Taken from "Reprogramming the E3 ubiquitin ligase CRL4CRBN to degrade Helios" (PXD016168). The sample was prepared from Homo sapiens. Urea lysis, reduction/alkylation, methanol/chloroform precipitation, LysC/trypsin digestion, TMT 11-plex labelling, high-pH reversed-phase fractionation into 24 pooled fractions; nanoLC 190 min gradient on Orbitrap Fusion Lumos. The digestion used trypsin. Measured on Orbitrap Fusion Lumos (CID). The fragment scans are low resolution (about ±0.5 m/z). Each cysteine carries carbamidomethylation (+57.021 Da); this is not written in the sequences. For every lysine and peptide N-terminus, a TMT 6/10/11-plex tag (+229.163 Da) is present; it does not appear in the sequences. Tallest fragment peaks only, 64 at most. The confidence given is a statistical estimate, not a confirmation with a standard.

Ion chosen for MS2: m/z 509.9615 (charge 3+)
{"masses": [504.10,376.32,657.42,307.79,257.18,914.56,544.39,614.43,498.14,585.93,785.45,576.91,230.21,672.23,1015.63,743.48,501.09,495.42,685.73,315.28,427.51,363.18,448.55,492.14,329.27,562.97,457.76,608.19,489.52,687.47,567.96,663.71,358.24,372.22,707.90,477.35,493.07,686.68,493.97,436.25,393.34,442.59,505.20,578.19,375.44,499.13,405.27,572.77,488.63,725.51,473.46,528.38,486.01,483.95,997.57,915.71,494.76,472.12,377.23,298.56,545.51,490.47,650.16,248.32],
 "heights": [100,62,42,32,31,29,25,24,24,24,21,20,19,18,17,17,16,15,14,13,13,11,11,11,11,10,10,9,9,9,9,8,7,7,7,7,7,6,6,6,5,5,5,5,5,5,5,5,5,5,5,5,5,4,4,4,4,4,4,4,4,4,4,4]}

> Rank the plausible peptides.
QWLQETHK (confidence 99%)

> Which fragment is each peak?
504.10	precursor-H2O(3+)
376.32	y1
657.42	b3
307.79	y3(2+)
257.18	y2(2+)
914.56	b5
544.39	b2
614.43	y3
585.93	y7(2+)
785.45	b4
576.91	b7(2+) or y7-H2O(2+)
1015.63	b6
743.48	y4
495.42	y2-H2O
427.51	y5-H2O(2+)
329.27	b3(2+) or y6(3+)
457.76	b5(2+)
567.96	b7-H2O(2+)
358.24	b1
372.22	y4(2+)
436.25	y5(2+)
393.34	b4(2+)
997.57	b6-H2O
915.71	b5 iso1
377.23	y1 iso1
545.51	b2 iso1